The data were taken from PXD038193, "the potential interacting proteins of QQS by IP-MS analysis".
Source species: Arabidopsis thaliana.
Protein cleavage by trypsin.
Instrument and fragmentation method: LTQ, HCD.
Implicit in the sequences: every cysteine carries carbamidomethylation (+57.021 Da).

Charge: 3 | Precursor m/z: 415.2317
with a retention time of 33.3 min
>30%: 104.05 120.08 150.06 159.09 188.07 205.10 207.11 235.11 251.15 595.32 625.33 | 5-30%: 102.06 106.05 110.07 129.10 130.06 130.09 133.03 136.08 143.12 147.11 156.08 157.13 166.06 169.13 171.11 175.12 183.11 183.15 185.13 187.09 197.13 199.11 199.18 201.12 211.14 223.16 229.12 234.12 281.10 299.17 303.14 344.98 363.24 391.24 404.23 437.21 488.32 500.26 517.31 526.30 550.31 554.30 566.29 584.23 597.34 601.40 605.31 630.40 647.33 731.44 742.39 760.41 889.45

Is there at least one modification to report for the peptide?
None.

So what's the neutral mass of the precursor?
Applying (m/z − 1.00728) × 3 yields 1242.673 Da.

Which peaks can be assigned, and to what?
175.12: y1+ +R; 207.11: y3++ +TH; 500.26: y4+ +S; 647.33: y5+ +F; 760.41: y6+ +I; 889.45: y7+ +E; 185.13: b2+ +IA; 742.39: y6-H2O+; 157.13: a2+; 102.06: E immonium; 110.07: H immonium; 120.08: F immonium

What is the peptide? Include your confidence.
IAAVEIFSTHR (0.99)

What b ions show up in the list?
b2.

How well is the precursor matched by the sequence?
m/z (calc) = 415.2313; error = +1.0 ppm.